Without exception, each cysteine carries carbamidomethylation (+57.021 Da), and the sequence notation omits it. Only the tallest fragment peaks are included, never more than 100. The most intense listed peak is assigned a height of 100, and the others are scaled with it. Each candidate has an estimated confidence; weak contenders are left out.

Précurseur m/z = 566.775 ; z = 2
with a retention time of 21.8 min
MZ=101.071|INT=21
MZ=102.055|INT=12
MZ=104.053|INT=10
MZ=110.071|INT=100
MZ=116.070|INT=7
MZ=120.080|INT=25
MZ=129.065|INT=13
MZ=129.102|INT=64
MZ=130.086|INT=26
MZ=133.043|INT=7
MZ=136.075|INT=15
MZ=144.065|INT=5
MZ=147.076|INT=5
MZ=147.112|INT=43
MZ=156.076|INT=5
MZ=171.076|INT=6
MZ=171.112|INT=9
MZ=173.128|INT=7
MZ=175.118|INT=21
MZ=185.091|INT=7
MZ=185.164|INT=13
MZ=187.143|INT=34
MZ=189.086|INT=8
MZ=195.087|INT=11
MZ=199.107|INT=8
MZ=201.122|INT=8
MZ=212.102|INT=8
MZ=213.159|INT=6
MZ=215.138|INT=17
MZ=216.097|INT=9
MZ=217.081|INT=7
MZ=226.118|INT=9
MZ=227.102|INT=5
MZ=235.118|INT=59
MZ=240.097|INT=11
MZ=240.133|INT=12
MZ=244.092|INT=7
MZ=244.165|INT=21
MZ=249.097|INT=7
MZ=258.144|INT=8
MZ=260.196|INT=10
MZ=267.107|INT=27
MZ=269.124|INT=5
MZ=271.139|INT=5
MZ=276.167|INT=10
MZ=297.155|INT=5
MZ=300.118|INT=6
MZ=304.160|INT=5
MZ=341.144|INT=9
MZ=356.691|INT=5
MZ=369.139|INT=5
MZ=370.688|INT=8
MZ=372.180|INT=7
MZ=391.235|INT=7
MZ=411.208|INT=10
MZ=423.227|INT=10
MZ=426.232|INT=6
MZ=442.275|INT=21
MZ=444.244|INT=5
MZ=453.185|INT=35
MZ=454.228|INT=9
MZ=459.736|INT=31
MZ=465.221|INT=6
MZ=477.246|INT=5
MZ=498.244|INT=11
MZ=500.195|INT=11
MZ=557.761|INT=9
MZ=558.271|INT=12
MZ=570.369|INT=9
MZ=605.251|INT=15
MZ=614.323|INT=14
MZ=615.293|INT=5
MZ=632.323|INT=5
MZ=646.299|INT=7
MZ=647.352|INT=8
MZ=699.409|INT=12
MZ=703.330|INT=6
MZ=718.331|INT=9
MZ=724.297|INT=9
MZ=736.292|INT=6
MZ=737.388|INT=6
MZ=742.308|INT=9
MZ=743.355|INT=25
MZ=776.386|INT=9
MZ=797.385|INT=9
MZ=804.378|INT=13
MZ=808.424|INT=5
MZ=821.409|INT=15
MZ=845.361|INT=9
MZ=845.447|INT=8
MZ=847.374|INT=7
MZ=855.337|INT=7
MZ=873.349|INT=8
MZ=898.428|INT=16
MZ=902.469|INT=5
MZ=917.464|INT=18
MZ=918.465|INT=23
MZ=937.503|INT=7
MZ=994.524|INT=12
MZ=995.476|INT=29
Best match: HPTYQDMIK
Conf.: 0.99
Alternative assignments: -
Molecular formula: C50H77N13O15S
Order not shown by the fragments: Y4-D6
Fragment assignments: 101.07 = imm(Q), 104.05 = imm(M), 110.07 = imm(H), 129.10 = y1-18, 130.09 = y1-17, 136.08 = imm(Y), 147.11 = y1, 235.12 = b2, 260.20 = y2, 391.24 = y3, 498.24 = y8^2+, 605.25 = int. PTYQD, 724.30 = b6-18, 736.29 = int. PTYQDM, 742.31 = b6, 797.39 = y6, 845.36 = a7, 855.34 = b7-18, 873.35 = b7, 898.43 = y7, 995.48 = y8

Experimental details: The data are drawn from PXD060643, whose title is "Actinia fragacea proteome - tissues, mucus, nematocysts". The sample originates from Actinia fragacea. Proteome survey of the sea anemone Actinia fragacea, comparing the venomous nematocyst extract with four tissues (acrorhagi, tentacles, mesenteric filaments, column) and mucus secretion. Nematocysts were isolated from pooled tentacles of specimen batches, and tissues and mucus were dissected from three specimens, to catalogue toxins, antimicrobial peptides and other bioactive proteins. Sample conditions: extract: SDT buffer protein extract, trypsin digest. The protein sample was treated with trypsin for digestion. Instrument: Q Exactive HF (fragmentation by HCD).